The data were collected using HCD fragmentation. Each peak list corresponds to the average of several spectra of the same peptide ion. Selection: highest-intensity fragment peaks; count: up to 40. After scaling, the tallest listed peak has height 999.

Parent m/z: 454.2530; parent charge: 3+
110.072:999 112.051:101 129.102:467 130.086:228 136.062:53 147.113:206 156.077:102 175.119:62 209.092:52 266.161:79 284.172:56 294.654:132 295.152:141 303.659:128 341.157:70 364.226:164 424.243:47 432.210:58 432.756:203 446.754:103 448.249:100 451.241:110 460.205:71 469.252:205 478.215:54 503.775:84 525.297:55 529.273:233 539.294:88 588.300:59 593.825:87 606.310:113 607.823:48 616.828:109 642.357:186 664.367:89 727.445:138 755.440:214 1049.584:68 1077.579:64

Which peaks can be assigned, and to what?
110.072  imm H
129.102  y1-H2O
130.086  y1-NH3
147.113  y1
266.161  y2-H2O
284.172  y2
303.659  y6 2+
446.754  b7 2+
448.249  prec-H2O 3+
469.252  y5
503.775  b9 2+
529.273  b4
539.294  b10 2+
606.310  y6
607.823  b11 2+
616.828  y11 2+
642.357  b5
727.445  a6
755.440  b6
1049.584  a10
1077.579  b10

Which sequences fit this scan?
KREDLLHGGAHK
Posterior probability: 99%
Other possibilities: -

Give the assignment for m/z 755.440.
The signal at m/z 755.440 is annotated b6: the first 6 residues (KREDLL), charge 1+.

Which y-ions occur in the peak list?
y1, y2, y5, y6 and y11.

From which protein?
Tryptophan synthase beta chain (trpB, P0A879), residues 76 to 87.

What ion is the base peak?
m/z 110.072 is imm H: the immonium ion of histidine.